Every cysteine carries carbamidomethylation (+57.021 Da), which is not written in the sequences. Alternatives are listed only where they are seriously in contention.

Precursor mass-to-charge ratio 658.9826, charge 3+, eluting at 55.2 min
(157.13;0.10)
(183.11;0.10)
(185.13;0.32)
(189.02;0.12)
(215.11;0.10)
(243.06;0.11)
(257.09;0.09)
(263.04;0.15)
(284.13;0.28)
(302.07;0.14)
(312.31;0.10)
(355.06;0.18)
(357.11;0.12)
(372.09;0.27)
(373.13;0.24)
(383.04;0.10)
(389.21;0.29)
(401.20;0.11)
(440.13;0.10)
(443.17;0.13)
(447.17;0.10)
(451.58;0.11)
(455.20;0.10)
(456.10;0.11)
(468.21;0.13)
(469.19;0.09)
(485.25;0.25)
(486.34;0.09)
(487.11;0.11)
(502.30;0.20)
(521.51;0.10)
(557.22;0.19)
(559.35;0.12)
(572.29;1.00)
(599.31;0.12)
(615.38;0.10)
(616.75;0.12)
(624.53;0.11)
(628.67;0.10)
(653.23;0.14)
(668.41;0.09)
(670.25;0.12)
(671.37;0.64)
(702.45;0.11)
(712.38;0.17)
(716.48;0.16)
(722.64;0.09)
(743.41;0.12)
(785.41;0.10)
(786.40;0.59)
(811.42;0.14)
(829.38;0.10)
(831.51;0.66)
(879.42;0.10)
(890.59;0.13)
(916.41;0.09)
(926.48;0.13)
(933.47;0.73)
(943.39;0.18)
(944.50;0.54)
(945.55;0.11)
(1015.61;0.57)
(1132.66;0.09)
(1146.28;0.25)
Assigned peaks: y1 185.13 | y4 485.25 | y5 572.29 | y6 671.37 | y7 786.40 | y8 933.47 | b10 829.38 | b12 943.39 | y4-NH3 468.21 | y8-NH3 916.41 | b9-H2O 712.38 | b10-H2O 811.42 | y4 iso1 486.34
Peptide call: GTGGVDTAAVGGVFDVSNADR[+10.0083], probability 0.99
Mass error: -3.0 ppm | Cleavages seen: 8 of 20 | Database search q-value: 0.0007 | Protein: Creatine kinase B-type (CKB, P12277) | Taxon: Homo sapiens | Neutral mass: 1973.926 Da | Order taken from the database: G1-V10, N18-D20

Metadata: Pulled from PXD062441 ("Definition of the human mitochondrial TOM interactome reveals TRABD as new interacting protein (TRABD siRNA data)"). This one is from Homo sapiens. Sample details: strain: HEK293 Flp-In T-REx; material: whole cell lysate; medium: SILAC DMEM high glucose with 10% dialyzed FBS; time: 72 h after siRNA transfection; silac mix: TRABD siRNA versus non-targeting siRNA. Proteins were subjected to digestion with trypsin. Instrument = Orbitrap Ascend; fragmentation = HCD. MS2 resolution: low (0.5 m/z tolerance).